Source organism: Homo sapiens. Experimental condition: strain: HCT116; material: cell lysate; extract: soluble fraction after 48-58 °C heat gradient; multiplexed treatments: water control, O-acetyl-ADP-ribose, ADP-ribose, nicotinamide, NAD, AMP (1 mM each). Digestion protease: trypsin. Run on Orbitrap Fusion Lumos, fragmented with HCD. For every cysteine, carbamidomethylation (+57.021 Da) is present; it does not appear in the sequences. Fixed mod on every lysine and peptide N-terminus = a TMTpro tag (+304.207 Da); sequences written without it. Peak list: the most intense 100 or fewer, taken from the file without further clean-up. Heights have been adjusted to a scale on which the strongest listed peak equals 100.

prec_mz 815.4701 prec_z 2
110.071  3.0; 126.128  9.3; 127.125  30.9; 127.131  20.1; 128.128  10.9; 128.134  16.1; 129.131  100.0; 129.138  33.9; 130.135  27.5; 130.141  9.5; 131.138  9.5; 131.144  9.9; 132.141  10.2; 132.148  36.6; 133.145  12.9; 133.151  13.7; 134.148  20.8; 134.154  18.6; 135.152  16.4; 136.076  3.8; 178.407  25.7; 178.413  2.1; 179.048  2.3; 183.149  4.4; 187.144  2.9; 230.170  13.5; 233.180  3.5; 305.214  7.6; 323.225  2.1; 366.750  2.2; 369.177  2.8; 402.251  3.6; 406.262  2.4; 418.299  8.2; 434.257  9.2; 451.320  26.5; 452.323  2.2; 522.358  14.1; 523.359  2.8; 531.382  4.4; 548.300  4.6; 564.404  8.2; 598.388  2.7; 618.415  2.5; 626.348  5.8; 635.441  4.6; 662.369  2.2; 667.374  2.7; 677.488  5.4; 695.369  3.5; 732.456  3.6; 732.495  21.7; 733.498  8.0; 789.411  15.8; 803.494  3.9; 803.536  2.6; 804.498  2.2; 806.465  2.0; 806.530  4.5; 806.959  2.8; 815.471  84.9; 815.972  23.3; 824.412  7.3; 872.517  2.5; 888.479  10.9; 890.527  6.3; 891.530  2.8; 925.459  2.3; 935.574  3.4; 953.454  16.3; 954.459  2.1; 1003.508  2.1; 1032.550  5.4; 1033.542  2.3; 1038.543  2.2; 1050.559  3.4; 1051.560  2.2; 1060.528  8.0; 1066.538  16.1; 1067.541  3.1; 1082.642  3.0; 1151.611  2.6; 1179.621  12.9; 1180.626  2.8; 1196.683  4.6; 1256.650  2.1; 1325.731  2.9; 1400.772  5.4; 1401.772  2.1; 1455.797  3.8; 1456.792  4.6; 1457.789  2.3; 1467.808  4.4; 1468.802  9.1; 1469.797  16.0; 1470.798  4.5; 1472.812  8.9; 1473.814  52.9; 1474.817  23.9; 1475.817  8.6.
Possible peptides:
  ENFEELLK | 99%
Mods: only the fixed ones | Chemical formula: C62[13C]14H122N12[15N]4O22 | Theoretical neutral mass: 1628.9271 Da | Share of listed intensity explained: 64% | Bond coverage: 7 of 7 | Protein match: Cellular retinoic acid-binding protein 2 (CRABP2, P29373) | Protein positions: 14-21 | Measured neutral mass: 1628.926 Da | Peptide ends: one end was not made by the enzyme
Identified fragments:
mz,ion
126.128,reporter
127.125,reporter
127.131,reporter
128.128,reporter
128.134,reporter
129.131,reporter
129.138,reporter
130.135,reporter
130.141,reporter
131.138,reporter
131.144,reporter
132.141,reporter
132.148,reporter
133.145,reporter
133.151,reporter
134.148,reporter
134.154,reporter
135.152,reporter
305.214,tag ion
406.262,a(1)
434.257,b(1)
451.320,y(1)
452.323,y(1) M+1
548.300,b(2)
564.404,y(2)
667.374,a(3)
677.488,y(3)
695.369,b(3)
806.465,p-H2O++
806.530,y(4)
806.959,p-NH3++
815.471,p++
815.972,p++ M+1
824.412,b(4)
925.459,a(5)
935.574,y(5)
953.454,b(5)
954.459,b(5) M+1
1038.543,a(6)
1066.538,b(6)
1067.541,b(6) M+1
1082.642,y(6)
1179.621,b(7)
1180.626,b(7) M+1
1196.683,y(7)